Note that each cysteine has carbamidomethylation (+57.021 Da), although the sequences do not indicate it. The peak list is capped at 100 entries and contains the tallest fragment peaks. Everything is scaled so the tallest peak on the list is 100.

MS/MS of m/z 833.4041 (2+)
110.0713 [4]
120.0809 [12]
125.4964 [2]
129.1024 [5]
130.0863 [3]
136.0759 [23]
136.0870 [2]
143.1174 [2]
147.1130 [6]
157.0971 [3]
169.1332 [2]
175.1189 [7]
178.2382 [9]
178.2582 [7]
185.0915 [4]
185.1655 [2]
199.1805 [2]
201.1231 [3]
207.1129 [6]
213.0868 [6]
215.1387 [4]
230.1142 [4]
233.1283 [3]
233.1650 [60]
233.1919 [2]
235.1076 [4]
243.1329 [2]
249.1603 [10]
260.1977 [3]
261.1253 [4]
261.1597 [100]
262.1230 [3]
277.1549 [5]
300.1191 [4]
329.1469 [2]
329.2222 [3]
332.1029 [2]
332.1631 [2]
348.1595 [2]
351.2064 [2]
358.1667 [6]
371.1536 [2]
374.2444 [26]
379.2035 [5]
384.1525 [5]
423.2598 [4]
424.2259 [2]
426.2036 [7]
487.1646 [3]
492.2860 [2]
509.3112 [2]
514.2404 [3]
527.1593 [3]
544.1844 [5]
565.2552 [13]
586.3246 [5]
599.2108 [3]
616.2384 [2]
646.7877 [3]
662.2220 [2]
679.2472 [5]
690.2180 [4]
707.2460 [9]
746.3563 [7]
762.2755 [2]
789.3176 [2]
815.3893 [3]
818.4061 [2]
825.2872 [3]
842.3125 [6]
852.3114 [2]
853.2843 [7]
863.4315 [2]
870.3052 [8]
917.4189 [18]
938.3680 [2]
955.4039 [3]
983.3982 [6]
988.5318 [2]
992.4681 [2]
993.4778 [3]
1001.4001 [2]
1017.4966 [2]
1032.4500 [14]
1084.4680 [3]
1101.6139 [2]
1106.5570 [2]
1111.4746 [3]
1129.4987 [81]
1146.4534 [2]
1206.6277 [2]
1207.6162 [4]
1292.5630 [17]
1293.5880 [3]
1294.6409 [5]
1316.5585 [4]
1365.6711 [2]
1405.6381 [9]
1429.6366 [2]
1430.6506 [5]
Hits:
  IFLYPDGNCYYLK, 0.99
Modified residues: only the fixed ones
Calculated mass: 1664.7909 Da
Precursor error: +1.7 ppm
Share of listed intensity explained: 67%
Bonds covered: 10 of 12
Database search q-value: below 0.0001
Annotation: [(147.1130, "y1+ +K"), (260.1977, "y2+ +L"), (423.2598, "y3+ +Y"), (586.3246, "y4+ +Y"), (746.3563, "y5+ +C"), (917.4189, "y7+ +GN"), (1032.4500, "y8+ +D"), (1129.4987, "y9+ +P"), (565.2552, "y9++"), (1292.5630, "y10+ +Y"), (646.7877, "y10++"), (1405.6381, "y11+ +L"), (261.1597, "b2+ +IF"), (374.2444, "b3+ +L"), (129.1024, "y1-H2O+"), (130.0863, "y1-NH3+"), (233.1650, "a2+"), (185.0915, "int PD-CO"), (213.0868, "int PD"), (233.1283, "int YP-CO"), (249.1603, "int LY-CO"), (261.1253, "int YP"), (277.1549, "int LY"), (332.1029, "int GNC"), (384.1525, "int PDGN"), (424.2259, "int FLY"), (487.1646, "int CYY"), (544.1844, "int PDGNC"), (707.2460, "int PDGNCY"), (120.0809, "imm. F"), (136.0759, "imm. Y")]

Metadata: Taxon: Moorella thermoacetica ATCC 39073. Recorded for this sample: strain: ATCC 39073. Digestion of the proteins employed trypsin. Instrument used: Orbitrap Fusion Lumos. Fragmentation used: HCD.